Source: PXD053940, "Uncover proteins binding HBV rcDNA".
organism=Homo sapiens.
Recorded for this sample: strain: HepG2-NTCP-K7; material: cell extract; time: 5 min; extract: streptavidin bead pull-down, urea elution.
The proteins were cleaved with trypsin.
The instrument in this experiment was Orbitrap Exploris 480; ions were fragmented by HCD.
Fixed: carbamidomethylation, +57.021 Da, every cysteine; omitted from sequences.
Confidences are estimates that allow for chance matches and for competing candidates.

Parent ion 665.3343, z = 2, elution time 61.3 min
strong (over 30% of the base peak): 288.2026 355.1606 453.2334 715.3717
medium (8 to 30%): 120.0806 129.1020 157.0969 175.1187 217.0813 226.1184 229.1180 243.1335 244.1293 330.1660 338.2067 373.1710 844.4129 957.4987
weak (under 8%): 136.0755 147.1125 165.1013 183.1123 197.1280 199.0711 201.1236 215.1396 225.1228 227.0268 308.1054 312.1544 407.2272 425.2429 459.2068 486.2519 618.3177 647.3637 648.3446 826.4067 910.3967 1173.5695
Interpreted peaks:
175.1187 y1
288.2026 y2
618.3177 y6
715.3717 y7
844.4129 y8
957.4987 y9
1173.5695 y11
157.0969 b1
244.1293 b2
373.1710 b3
486.2519 b4
826.4067 y8-H2O
226.1184 b2-H2O
355.1606 b3-H2O
129.1020 a1
199.0711 int(SE-H2O)
201.1236 int(DL-CO)
215.1396 int(EL-CO)
217.0813 int(SE)
225.1228 int(EL-H2O)
229.1180 int(DL)
243.1335 int(EL)
312.1544 int(SEL-H2O)
330.1660 int(SEL)
459.2068 int(SELE)
Candidates:
1. [+43.0058]-LSELEPGTGDLR (90%)
Mods: carbamylation on the N-terminus
Theoretical neutral mass: 1328.6572 Da
Precursor error: -2.4 ppm
Matched intensity: 78%
Cleavages seen: 8 of 11
From protein: Epiplakin (EPPK1, P58107)
Taxon: Homo sapiens
Stretches of unproven order: G7-D10